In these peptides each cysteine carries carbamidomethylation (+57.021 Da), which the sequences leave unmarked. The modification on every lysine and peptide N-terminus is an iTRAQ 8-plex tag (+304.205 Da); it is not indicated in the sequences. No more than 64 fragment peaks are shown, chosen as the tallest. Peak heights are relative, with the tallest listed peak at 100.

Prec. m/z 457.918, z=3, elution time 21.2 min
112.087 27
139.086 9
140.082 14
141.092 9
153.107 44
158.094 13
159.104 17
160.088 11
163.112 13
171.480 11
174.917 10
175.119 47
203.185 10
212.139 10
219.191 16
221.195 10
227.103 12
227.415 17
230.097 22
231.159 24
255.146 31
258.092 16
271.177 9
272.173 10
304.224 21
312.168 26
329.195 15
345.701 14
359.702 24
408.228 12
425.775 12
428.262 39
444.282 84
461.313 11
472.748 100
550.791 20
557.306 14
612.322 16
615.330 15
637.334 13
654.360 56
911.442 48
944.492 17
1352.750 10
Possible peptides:
- RPCPEVGPR	0.99
Elemental formula: C51[13C]7H98N19[15N]O16S
Intensity explained: 62%
Cleavages seen: 7 of 8
Peak identities: y1 +R at 175.12 | y2 +P at 272.17 | y3 +G at 329.20 | y4 +V at 428.26 | y5 +E at 557.31 | y6 +P at 654.36 | y8 +PC at 911.44 | b1 +R at 461.31 | b1^2 at 231.16 | b3^2 +PC at 359.70 | b4^2 +P at 408.23 | b5 +E at 944.49 | b5^2 at 472.75 | b7^2 +VG at 550.79 | y1-17 at 158.09 | y2-17 at 255.15 | y3-17 at 312.17 | y6-17 at 637.33 | b2-17^2 at 271.18 | int. PE at 227.10 | int. PC-28 at 230.10 | int. PC at 258.09 | imm. R-17 at 112.09

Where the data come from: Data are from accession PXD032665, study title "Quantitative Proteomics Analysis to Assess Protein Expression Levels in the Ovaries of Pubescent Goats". Sample organism: Capra hircus. Recorded for this sample: strain: Anhui white goat; material: ovary; itraq mix: prepubertal and pubertal ovaries. Protease for the digest: trypsin. Instrument for these spectra: Q Exactive HF.